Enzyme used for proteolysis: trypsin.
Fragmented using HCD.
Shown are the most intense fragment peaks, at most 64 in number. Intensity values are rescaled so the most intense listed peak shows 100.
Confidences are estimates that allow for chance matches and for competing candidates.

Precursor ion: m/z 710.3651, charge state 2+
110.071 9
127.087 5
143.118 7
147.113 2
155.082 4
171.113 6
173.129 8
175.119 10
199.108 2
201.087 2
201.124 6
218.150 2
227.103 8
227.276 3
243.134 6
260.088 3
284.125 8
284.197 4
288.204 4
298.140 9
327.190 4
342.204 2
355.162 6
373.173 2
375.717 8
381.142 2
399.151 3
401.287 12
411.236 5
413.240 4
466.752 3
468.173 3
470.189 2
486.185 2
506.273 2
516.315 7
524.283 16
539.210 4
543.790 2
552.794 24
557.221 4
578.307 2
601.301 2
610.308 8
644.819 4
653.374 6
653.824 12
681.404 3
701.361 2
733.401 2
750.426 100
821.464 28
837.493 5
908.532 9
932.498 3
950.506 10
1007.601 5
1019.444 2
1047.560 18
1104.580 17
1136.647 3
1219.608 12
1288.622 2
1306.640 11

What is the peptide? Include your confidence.
ISDGPEAPHDILR - very high

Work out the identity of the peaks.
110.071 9 imm. H
127.087 5 int. GP-CO
143.118 7 unknown
147.113 2 unknown
155.082 4 int. GP
171.113 6 unknown
173.129 8 a2
175.119 10 y1
199.108 2 int. PE-CO
201.087 2 int. EA
201.124 6 b2
218.150 2 unknown
227.103 8 int. PE
227.276 3 unknown
243.134 6 unknown
260.088 3 int. SDG
284.125 8 int. GPE
284.197 4 unknown
288.204 4 y2
298.140 9 b3-H2O
327.190 4 unknown
342.204 2 int. DIL
355.162 6 b4-H2O
373.173 2 b4
375.717 8 y6^2
381.142 2 unknown
399.151 3 int. DGPE
401.287 12 y3
411.236 5 y7^2
413.240 4 unknown
466.752 3 y8-H2O^2
468.173 3 unknown
470.189 2 unknown
486.185 2 unknown
506.273 2 unknown
516.315 7 y4
524.283 16 y9^2
539.210 4 unknown
543.790 2 y10-H2O^2
552.794 24 y10^2
557.221 4 unknown
578.307 2 unknown
601.301 2 y11-H2O^2
610.308 8 y11^2
644.819 4 y12-H2O^2
653.374 6 y5
653.824 12 y12^2
681.404 3 unknown
701.361 2 precursor-H2O^2
733.401 2 y6-NH3
750.426 100 y6
821.464 28 y7
837.493 5 unknown
908.532 9 unknown
932.498 3 y8-H2O
950.506 10 y8
1007.601 5 unknown
1019.444 2 b10
1047.560 18 y9
1104.580 17 y10
1136.647 3 unknown
1219.608 12 y11
1288.622 2 y12-H2O
1306.640 11 y12

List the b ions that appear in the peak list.
b2, b4 and b10.

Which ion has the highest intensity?
m/z 750.426: y6, the last 6 residues (PHDILR), charge 1+.